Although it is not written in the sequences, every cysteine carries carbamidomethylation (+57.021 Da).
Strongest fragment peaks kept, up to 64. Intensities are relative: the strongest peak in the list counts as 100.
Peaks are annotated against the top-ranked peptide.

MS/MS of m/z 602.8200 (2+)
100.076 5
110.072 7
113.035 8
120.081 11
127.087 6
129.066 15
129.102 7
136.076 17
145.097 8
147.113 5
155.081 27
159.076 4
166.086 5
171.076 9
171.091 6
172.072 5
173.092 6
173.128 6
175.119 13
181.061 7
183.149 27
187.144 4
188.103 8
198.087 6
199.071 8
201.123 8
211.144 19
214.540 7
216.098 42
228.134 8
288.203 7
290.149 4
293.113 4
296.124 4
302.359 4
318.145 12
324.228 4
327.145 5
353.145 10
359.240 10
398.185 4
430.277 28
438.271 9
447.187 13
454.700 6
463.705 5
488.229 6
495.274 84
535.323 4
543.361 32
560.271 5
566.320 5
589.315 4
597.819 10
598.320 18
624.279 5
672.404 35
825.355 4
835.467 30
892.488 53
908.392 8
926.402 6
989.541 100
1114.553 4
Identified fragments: [(175.119, "y1 +R"), (288.203, "y2 +L"), (359.240, "y3 +A"), (430.277, "y4 +A"), (543.361, "y5 +L"), (672.404, "y6 +E"), (835.467, "y7 +Y"), (892.488, "y8 +G"), (989.541, "y9 +P"), (495.274, "y9^2"), (216.098, "b2 +TN"), (198.087, "b2-H2O"), (199.071, "b2-NH3"), (296.124, "b3-NH3"), (353.145, "b4-NH3"), (188.103, "a2"), (127.087, "internal PG-CO"), (155.081, "internal PG"), (293.113, "internal YE"), (318.145, "internal PGY"), (447.187, "internal PGYE"), (560.271, "internal PGYEL"), (136.076, "Imm-Y")]
Candidates:
1. TNPGYELAALR | 99%
Chemical formula: C53H85N15O17; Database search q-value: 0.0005; Observed mass: 1203.625 Da; Cleavage: one end was not made by the enzyme; Order not fixed by the main ion series: T1-N2

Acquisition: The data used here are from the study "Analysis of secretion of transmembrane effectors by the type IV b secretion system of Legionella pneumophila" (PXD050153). Source organism: Legionella pneumophila. The protein sample was treated with trypsin for digestion. Data were collected with HCD fragmentation on Q Exactive.